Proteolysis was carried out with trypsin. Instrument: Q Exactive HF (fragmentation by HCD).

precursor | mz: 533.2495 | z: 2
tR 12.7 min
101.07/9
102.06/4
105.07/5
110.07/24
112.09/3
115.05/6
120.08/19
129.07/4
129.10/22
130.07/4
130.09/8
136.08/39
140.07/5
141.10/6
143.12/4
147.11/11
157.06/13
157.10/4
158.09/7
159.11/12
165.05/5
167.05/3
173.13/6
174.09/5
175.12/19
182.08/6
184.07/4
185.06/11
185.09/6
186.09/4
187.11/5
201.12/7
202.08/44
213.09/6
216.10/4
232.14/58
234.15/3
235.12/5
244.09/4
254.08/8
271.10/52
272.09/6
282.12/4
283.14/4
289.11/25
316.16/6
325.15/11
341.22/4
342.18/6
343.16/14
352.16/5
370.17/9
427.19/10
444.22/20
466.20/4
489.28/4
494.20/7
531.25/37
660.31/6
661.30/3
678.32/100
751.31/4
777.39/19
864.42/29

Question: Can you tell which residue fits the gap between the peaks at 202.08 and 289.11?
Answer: Here the gap is 87.03, a match for serine (S) with its residue mass of 87.03.

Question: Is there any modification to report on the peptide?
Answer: No.

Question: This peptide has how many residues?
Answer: Peptide length = 10 residues.

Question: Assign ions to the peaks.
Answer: {"112.09": "imm. R-NH3", "120.08": "imm. F", "157.10": "SP-CO internal", "158.09": "y1-NH3", "159.11": "SV-CO internal", "174.09": "a2", "175.12": "y1", "184.07": "b2-H2O", "185.06": "b2-NH3", "185.09": "SP internal", "187.11": "SV internal", "202.08": "b2", "213.09": "PD internal", "232.14": "y2", "271.10": "b3-H2O", "272.09": "b3-NH3", "289.11": "b3", "370.17": "b4-H2O", "427.19": "y4-NH3", "444.22": "y4", "531.25": "y5", "660.31": "y6-H2O", "661.30": "y6-NH3", "678.32": "y6", "777.39": "y7", "864.42": "y8"}

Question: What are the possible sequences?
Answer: SNSVFSPDGR
Reliability: firm, 99%